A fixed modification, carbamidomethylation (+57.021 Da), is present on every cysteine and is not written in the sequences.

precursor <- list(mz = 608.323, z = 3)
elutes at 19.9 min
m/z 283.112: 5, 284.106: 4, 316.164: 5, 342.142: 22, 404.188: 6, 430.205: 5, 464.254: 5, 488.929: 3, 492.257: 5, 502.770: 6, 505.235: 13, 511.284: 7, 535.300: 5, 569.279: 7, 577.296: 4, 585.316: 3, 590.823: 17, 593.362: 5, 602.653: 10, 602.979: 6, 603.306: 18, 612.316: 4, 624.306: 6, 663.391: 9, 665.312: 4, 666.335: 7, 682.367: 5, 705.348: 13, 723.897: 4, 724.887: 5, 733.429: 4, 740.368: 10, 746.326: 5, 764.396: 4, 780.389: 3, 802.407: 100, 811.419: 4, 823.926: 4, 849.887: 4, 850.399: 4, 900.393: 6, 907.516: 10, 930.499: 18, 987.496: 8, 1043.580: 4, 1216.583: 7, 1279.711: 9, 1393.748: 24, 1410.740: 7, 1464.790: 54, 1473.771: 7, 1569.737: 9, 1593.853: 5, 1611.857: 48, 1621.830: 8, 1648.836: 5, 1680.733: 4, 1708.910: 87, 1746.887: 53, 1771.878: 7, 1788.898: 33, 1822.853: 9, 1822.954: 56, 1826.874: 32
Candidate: NPFANVHLKPTVTNDR, confident
Mods: none
Calculated mass: 1821.9486 Da
Bond coverage: 13 of 15
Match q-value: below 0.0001
Species: Mus musculus
Measured neutral mass: 1821.947 Da
Order not shown by the fragments: T11-V12, N14-D15
Matched peaks:
ion	m/z
int. PFA	316.164
b3-NH3	342.142
y3	404.188
b4	430.205
b9-NH3++	502.770
y4	505.235
b9++	511.284
y10++	590.823
p-NH3+++	602.653
int. PFANVH	666.335
y6	705.348
y13-H2O++	723.897
b7	780.389
y7	802.407
y8	930.499
y9	1043.580
y11	1279.711
y12	1393.748
y13	1464.790
y14-H2O	1593.853
y14	1611.857
b15	1648.836
y15	1708.910
p	1822.954

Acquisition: Sample organism: Mus musculus. Conditions of this sample: material: bone marrow myeloma cells; treatment: immunoprecipitation with anti-YBX1 antibody; extract: YBX1 immunoprecipitate, in-gel trypsin digest. The protein sample was treated with trypsin for digestion. Tandem mass spectra were obtained on Q Exactive HF by means of CID fragmentation.